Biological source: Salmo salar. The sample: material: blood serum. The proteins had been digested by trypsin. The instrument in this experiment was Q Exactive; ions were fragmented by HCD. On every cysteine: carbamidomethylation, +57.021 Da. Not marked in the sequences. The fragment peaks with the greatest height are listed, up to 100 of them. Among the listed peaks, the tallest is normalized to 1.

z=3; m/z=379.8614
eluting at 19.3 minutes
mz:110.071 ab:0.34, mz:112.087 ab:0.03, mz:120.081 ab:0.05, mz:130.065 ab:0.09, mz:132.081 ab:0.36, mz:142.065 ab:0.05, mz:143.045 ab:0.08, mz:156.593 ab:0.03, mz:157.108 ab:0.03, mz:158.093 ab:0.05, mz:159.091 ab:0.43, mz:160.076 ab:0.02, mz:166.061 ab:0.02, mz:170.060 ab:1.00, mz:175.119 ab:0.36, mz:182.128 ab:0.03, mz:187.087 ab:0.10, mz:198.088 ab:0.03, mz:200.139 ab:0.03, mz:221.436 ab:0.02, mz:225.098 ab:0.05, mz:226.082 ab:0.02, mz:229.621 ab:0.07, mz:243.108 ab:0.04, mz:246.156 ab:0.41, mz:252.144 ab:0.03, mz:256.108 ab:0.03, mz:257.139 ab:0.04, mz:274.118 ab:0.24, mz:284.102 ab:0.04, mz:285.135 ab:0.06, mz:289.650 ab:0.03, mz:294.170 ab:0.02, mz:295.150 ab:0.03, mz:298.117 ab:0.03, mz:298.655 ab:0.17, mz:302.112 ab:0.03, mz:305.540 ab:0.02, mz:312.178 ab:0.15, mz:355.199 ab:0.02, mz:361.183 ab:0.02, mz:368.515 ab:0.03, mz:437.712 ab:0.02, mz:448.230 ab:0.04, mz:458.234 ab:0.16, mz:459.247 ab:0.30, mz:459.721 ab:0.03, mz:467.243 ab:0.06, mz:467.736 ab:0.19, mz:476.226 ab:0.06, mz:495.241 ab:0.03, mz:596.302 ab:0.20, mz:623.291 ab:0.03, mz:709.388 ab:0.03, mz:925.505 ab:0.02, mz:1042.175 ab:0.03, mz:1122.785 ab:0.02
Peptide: WQNIHFHR (high)
Mods: none
Elemental formula: C53H72N18O11
Calculated mass: 1136.5628 Da
Error: -0.4 ppm
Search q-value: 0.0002
Order not fixed by the main ion series: W1-N3
Interpreted peaks:
Imm-W: 159.091
y1+: 175.119
Imm-H: 110.071
y3+: 459.247
y4+: 596.302
y7-NH3++: 467.736
y4++: 298.655
y2+: 312.178
internal HF: 285.135
y1-NH3+: 158.093
Imm-F: 120.081
internal HF-CO: 257.139
internal QN: 243.108
y1-H2O+: 157.108
b2-NH3+: 298.117
y5+: 709.388
y2-NH3+: 295.150
y2++: 156.593
Imm-R-NH3: 112.087
y5++: 355.199